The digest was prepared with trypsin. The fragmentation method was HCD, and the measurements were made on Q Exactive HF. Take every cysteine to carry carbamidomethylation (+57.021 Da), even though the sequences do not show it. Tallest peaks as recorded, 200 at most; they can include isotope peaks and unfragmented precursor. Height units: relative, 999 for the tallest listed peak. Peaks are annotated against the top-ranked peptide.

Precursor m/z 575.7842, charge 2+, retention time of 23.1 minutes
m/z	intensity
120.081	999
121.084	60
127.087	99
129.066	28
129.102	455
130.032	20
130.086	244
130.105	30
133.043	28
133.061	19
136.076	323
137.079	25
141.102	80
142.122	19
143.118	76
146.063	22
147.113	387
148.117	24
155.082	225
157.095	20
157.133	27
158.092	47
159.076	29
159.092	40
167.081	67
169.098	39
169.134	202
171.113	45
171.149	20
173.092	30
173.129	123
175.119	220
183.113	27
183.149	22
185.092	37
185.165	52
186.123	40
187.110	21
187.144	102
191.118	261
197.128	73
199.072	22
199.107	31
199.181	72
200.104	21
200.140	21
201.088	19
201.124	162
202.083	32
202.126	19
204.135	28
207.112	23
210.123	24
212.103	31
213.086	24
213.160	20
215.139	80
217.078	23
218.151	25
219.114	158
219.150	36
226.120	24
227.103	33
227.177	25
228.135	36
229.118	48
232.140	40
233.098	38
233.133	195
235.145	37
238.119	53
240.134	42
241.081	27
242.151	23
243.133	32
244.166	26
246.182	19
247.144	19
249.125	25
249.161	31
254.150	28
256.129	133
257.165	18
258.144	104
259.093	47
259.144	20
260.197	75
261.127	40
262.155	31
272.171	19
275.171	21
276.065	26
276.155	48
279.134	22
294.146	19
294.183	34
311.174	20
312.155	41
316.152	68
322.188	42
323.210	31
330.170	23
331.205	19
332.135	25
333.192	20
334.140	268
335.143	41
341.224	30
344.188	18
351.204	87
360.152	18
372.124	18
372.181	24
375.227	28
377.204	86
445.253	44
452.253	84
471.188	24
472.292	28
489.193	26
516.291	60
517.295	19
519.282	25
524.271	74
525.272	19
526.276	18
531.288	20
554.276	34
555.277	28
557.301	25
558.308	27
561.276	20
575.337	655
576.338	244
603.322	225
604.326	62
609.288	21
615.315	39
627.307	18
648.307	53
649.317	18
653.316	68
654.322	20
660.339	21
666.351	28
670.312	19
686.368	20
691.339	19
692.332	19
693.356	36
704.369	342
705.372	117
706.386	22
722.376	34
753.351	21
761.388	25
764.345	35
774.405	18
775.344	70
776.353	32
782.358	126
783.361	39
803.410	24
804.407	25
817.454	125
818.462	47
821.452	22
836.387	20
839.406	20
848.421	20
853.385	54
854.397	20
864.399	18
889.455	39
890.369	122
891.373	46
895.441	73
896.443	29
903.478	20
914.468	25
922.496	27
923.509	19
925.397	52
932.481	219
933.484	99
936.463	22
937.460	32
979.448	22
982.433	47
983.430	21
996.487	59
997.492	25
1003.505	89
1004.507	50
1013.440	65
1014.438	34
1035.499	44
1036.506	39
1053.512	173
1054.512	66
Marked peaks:
ion	m/z
y1	147.113
y2	276.155
y3	377.204
y4	524.271
y5	653.316
y6	782.358
y7	895.441
y8	996.487
y9	1053.512
b2	155.082
b3	256.129
y1-H2O	129.102
y1-NH3	130.086
y2-H2O	258.144
y6-H2O	764.345
y9-H2O	1035.499
b3-H2O	238.119
b4-H2O	351.204
b6-H2O	609.288
a2	127.087
a3	228.135
Imm-F	120.081
Imm-F 13C	121.084
y1-H2O 13C	130.105
y1 13C	148.117
y2-H2O 13C	259.144
y4 13C	525.272
y5 13C	654.322
y6 13C	783.361
y7 13C	896.443
y8 13C	997.492
y9-H2O 13C	1036.506
y9 13C	1054.512
Sequences that fit:
* PGTIEEFTEK | 99%
Backbone bonds with an ion: 9 of 9 | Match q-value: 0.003 | Protein: Sulfotransferase (SULT1C, Q90WR6) | Protein's organism: Gallus gallus | Observed mass: 1149.554 Da | Peptide ends: one end was not made by the enzyme | Residues the ladder does not order: none